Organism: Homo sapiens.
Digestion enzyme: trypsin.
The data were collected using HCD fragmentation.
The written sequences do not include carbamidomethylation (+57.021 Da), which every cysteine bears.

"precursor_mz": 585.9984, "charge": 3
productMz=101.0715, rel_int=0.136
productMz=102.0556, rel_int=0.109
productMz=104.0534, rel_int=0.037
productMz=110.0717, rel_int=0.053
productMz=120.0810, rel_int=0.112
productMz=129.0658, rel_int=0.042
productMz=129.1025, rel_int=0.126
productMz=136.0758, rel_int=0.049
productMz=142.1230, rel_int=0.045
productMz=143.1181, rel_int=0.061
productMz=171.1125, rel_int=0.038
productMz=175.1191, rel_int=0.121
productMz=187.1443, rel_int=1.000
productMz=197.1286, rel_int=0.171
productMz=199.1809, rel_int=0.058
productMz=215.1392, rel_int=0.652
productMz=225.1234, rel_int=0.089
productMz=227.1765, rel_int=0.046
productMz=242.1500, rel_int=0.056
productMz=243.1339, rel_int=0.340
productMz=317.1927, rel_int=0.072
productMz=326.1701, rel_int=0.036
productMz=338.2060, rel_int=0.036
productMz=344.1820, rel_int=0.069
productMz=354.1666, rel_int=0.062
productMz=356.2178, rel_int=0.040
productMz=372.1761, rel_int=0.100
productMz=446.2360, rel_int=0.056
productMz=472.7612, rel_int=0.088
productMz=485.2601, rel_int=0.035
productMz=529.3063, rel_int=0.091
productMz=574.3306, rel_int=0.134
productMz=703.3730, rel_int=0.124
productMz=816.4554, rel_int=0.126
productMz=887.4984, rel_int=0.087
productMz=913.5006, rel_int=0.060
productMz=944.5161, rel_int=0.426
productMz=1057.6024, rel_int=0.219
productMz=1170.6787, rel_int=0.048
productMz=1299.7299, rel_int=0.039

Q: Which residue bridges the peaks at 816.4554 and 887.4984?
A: A difference of 71.0430 is observed; it matches alanine (A), residue mass 71.0371.

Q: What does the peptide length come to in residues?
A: Number of residues: 16.

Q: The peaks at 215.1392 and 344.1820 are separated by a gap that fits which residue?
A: Subtraction gives 129.0428, which matches the residue mass of glutamate (E) (129.0426).

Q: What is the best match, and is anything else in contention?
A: TLEIEILGALEKEAAR
Certainty: 99%

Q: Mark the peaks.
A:
175.1191,y1
317.1927,y3
446.2360,y4
574.3306,y5
703.3730,y6
816.4554,y7
887.4984,y8
944.5161,y9
472.7612,y9++
1057.6024,y10
529.3063,y10++
1170.6787,y11
1299.7299,y12
215.1392,b2
344.1820,b3
197.1286,b2-H2O
326.1701,b3-H2O
187.1443,a2
101.0715,internal GA-CO
129.0658,internal GA
143.1181,internal LG-CO
171.1125,internal LG
199.1809,internal IL-CO
225.1234,internal LE-H2O
227.1765,internal IL
242.1500,internal LGA
243.1339,internal LE
338.2060,internal LEI-H2O
354.1666,internal EIE-H2O
356.2178,internal LEI
372.1761,internal EIE
485.2601,internal LEIE
102.0556,immonium E

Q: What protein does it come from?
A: EH domain-binding protein 1-like protein 1 (EHBP1L1, Q8N3D4), residues 599 to 614.

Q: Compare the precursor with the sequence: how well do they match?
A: Compared with the calculated m/z (585.9999), the error amounts to -2.5 ppm.